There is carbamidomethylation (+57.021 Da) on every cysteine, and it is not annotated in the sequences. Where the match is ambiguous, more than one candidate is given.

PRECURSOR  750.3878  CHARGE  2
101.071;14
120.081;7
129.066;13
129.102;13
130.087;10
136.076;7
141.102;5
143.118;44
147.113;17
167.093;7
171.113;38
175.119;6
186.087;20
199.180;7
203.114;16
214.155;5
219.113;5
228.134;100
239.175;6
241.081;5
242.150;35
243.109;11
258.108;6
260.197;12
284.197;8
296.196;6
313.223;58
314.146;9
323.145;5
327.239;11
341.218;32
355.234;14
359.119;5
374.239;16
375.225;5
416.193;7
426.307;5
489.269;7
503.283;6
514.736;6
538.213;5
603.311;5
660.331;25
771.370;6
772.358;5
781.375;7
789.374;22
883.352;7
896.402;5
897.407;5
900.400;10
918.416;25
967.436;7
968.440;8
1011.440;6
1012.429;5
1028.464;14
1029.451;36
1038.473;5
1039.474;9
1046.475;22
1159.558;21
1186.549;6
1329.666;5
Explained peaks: 101.071 immonium Q; 129.066 internal-AG; 129.102 y1-18; 130.087 y1-17; 143.118 a2; 147.113 y1; 171.113 b2; 214.155 internal-IQ-28; 228.134 b3; 242.150 internal-IQ; 258.108 internal-QE; 260.197 y2; 284.197 internal-GLI; 313.223 a4; 341.218 b4; 355.234 internal-LIQ; 374.239 y3; 489.269 y4; 514.736 y9-18^2; 603.311 y5; 660.331 y6; 771.370 y7-18; 789.374 y7; 900.400 y8-18; 918.416 y8; 1028.464 y9-18; 1029.451 y9-17; 1046.475 y9; 1159.558 y10; 1329.666 y12
What it could be: {"VAGLIQEEGNDNLK": 0.99}
Modifications: none; Intensity explained: 73%; Cleavages seen: 12 of 13; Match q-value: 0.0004; Order taken from the database: V1-A2

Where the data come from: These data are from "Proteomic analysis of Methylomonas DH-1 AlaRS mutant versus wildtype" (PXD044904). Sample: Methylomonas sp. Sample conditions: strain: DH-1; material: cells; medium: nitrate mineral salts medium with 20% methane. Enzyme: trypsin. Fragmentation was carried out by HCD, with Q Exactive Plus as the instrument.